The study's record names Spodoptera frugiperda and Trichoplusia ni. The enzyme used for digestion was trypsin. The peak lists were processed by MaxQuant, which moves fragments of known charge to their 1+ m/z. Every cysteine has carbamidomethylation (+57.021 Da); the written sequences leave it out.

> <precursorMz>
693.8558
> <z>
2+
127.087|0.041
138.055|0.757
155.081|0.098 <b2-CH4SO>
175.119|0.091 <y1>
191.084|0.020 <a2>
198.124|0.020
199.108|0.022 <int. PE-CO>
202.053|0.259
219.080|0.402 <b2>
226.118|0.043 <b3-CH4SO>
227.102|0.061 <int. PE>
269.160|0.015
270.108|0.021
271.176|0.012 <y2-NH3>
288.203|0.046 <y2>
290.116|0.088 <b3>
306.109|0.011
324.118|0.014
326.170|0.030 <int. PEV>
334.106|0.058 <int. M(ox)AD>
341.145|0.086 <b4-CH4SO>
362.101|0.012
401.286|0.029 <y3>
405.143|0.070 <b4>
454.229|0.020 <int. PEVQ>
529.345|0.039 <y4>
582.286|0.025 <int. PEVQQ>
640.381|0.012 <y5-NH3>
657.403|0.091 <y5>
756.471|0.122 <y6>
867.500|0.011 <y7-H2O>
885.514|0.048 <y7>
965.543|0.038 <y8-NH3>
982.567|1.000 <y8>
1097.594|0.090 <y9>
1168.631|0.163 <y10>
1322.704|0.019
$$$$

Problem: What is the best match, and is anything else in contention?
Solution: AM(ox)ADPEVQQILR
Estimated confidence: very strong, 99%

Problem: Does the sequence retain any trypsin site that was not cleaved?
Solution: Missed sites: 0.

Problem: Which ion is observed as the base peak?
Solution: The peak at m/z 982.567 is y8: the last 8 residues (PEVQQILR), charge 1+.

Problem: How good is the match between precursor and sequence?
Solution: The theoretical m/z is 693.8559, which gives an error of -0.2 ppm.

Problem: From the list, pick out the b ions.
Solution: b2, b3 and b4.